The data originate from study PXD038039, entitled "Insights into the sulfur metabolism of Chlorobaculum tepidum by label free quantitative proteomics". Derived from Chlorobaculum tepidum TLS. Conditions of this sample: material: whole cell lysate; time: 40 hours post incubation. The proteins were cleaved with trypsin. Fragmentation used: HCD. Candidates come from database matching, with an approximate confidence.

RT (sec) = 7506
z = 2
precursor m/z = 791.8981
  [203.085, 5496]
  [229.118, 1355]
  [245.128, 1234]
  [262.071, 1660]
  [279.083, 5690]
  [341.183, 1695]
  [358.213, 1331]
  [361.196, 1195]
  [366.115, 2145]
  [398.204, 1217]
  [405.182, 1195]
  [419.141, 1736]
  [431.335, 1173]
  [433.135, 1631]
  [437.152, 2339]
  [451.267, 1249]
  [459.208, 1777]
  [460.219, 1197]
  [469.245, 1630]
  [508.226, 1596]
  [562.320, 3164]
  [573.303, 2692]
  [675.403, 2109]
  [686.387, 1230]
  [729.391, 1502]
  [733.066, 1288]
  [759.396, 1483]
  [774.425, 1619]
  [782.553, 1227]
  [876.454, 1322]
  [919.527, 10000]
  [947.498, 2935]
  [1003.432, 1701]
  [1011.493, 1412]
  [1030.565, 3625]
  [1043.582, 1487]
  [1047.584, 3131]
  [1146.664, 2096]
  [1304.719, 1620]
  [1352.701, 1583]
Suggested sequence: MM(+15.99)SAVQPFISGAISK (low) or M(+15.99)MSAVQPFISGAISK (low)
Localization is not certain.
Source protein: Vitamin B12-dependent ribonucleotide reductase (CT0578, Q8KEV4)
Protein positions: 820-834
Taxon: Chlorobaculum tepidum
Precursor neutral mass: 1581.782 Da
Peaks accounted for (best match): {"245.128": "internal PF", "279.083": "b2", "358.213": "internal PFI", "366.115": "b3", "405.182": "internal M(+15.99)SAV", "419.141": "b4-H2O", "437.152": "b4", "562.320": "y6", "573.303": "internal PFISGA", "675.403": "y7", "919.527": "y9", "1030.565": "y10-NH3", "1047.584": "y10", "1304.719": "y13"}